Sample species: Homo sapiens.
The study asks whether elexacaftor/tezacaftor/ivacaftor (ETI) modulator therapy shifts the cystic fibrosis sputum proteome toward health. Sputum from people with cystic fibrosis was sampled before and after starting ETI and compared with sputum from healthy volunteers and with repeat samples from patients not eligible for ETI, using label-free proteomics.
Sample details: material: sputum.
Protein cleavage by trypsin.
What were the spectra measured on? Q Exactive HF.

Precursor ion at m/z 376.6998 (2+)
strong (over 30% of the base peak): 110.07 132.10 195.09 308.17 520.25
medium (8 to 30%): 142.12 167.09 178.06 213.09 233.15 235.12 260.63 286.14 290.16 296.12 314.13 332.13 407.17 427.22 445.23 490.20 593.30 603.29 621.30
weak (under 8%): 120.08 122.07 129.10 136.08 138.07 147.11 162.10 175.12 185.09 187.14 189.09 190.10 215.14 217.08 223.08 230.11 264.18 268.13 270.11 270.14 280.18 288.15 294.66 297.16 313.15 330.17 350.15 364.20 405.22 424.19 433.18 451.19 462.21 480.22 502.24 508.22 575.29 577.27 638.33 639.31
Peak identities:
132.10	y1
233.15	y2
445.23	y4
639.31	y6
308.17	b3
405.22	b4
520.25	b5
260.63	b5 2+
621.30	b6
215.14	y2-H2O
330.17	y3-H2O
427.22	y4-H2O
290.16	b3-H2O
502.24	b5-H2O
603.29	b6-H2O
280.18	a3
593.30	a6
167.09	GH-CO internal
185.09	PD-CO internal
189.09	DT-CO internal
195.09	GH internal
213.09	PD internal
217.08	DT internal
235.12	HP internal
296.12	PDT-H2O internal
314.13	PDT internal
350.15	HPD internal
407.17	GHPD internal
451.19	HPDT internal
110.07	immonium H
Peptide: LGHPDTL
P(correct): 95%
Other contenders: n/a
Mods: none; Formula: C33H53N9O11; Error: -1.9 ppm; Cleavages seen: 5 of 6; Source protein: Protein S100-A9 (S100A9, P06702); Species: Homo sapiens; Precursor neutral mass: 751.385 Da; Order not shown by the fragments: G2-H3